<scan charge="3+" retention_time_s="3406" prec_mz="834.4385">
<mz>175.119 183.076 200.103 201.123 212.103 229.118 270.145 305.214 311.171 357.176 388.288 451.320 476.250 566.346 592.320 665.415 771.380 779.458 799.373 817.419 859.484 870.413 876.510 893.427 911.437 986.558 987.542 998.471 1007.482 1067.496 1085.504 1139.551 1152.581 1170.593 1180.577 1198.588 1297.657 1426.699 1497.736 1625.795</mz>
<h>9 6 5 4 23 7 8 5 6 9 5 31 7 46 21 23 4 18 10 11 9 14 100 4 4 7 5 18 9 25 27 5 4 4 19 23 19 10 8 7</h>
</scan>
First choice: SSLATMAHAQSLVEAQPNVDK[TMTpro], probability 0.99
Elemental formula: C100[13C]7H178N28[15N]2O36S
Theoretical neutral mass: 2500.2916 Da
Error: +0.8 ppm
Backbone bonds with an ion: 13 of 20
Order not fixed by the main ion series: S1-H8
Annotation: int AQ 200.103 | int SL 201.123 | int PN 212.103 | int VE 229.118 | b3-H2O 270.145 | tag ion 305.214 | int PNV 311.171 | y1 451.320 | y2 566.346 | y3 665.415 | a8 771.380 | y4 779.458 | b8 799.373 | y5-NH3 859.484 | b9 870.413 | y5 876.510 | y6-H2O 986.558 | y6-NH3 987.542 | b10 998.471 | b11-H2O 1067.496 | b11 1085.504 | a12 1170.593 | b12-H2O 1180.577 | b12 1198.588 | b13 1297.657 | b14 1426.699 | b15 1497.736 | b16 1625.795

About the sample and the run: Source organism: Rattus norvegicus. Experimental condition: material: hippocampus; time: young adult (8 weeks old at start); tmt mix: ethanol gavage and water gavage rats; fraction: 18. The protein sample was treated with trypsin for digestion. Instrument | Q Exactive HF.